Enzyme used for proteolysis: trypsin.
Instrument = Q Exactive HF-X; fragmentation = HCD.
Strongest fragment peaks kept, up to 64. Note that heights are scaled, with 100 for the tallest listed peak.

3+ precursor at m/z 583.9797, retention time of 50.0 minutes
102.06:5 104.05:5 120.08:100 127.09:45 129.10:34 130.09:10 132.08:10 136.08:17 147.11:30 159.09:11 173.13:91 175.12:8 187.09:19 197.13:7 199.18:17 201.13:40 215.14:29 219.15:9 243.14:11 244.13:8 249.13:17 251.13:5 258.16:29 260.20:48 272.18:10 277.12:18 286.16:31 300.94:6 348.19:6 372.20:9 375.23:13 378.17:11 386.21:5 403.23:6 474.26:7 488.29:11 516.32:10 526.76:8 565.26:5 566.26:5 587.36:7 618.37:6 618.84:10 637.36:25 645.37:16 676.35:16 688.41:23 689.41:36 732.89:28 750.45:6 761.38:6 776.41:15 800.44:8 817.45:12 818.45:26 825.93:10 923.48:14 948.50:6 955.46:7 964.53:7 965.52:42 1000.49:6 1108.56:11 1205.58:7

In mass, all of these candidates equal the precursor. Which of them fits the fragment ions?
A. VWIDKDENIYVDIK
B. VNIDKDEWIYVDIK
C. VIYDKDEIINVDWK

VWIDKDENIYVDIK, candidate A. b and y ions matched in the spectrum: 11 for A, 6 for B and 2 for C.

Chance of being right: 0.99
Annotated peaks:
* 102.06 = E immonium
* 129.10 = y1-18
* 130.09 = y1-17
* 136.08 = Y immonium
* 147.11 = y1
* 159.09 = W immonium
* 258.16 = a2
* 260.20 = y2
* 286.16 = b2
* 375.23 = y3
* 378.17 = internal YVD
* 618.84 = y10(2+)
* 637.36 = y5
* 676.35 = y11(2+)
* 732.89 = y12(2+)
* 750.45 = y6
* 825.93 = y13(2+)
* 1000.49 = b8
* 1108.56 = y9
Looks chimeric with: SLFETVNNLK [z=2] - b2 201.13, b3 348.19, y4 488.29, y5 587.36, y6 688.41, y7 817.45, y8 964.53